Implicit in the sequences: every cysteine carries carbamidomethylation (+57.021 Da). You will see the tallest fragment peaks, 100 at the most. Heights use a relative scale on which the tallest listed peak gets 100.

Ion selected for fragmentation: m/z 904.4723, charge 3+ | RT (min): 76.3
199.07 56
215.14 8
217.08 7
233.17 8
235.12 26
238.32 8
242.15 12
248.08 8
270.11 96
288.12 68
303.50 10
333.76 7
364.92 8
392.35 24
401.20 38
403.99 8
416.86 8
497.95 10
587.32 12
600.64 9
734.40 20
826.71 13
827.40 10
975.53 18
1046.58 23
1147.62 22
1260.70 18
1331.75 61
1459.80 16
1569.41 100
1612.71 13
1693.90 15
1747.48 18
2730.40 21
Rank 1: DTALIQFNDPHQALTALQFLNGQR
Confidence in the match: 0.99
Alternative assignments: none
Modified residues: none
Intensity explained: 65%
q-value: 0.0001
Neutral mass: 2710.395 Da
Residues whose order the peaks leave open: D1-T2, I5-D9, P10-H11, L17-Q18, L20-R24
Matched peaks:
587.32 y5+
734.40 y6+
975.53 y8+
1046.58 y9+
1147.62 y10+
1260.70 y11+
1331.75 y12+
1459.80 y13+
1693.90 y15+
217.08 b2+
288.12 b3+
401.20 b4+
199.07 b2-H2O+
270.11 b3-H2O+
215.14 internal LT
235.12 internal PH
242.15 internal IQ

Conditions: This sample is of Schistosoma mansoni origin. Sample conditions: material: esophageal fragment; time: adult, 45 days after mouse infection. The digest was prepared with trypsin.